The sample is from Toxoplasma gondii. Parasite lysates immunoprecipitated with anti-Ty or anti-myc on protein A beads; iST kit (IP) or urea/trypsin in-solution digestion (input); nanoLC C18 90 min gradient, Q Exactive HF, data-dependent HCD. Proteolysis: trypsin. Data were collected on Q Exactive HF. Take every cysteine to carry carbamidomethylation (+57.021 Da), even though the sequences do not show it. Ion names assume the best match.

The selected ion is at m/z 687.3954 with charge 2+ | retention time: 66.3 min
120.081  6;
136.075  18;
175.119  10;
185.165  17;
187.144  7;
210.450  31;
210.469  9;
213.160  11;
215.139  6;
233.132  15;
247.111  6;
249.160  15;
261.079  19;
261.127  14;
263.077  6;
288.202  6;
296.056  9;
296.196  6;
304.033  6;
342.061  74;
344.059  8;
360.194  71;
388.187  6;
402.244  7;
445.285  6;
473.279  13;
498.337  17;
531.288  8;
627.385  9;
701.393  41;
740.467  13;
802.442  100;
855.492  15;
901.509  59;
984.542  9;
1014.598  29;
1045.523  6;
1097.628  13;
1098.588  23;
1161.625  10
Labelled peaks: y(1) 175.119, a(2) 185.165, b(2) 213.160, internal M[+15.9949]L-CO 233.132, internal VM[+15.9949] 247.111, internal M[+15.9949]L 261.127, y(2) 288.202, b(3)-CH4SO 296.196, b(3) 360.194, y(3) 402.244, a(4) 445.285, b(4) 473.279, y(4) 531.288, y(6) 701.393, y(7) 802.442, y(8) 901.509, y(9) 1014.598, y(10)-CH4SO 1097.628, y(10) 1161.625
Sequence: LVM[+15.9949]LVTGIENIR
Est. probability: 99%
Modified residues: oxidation on M3; Formula: C60H108N16O18S; Precursor mass error: +1.0 ppm; Backbone bonds with an ion: 9 of 11; Species: Toxoplasma gondii; Stretches of unproven order: L1-V2, G7-I8
Probable second peptide in the scan: LYNEDLEPLLR/2 at m/z 687.87, with y(4) 498.337, y(5) 627.385, y(6) 740.467, y(7) 855.492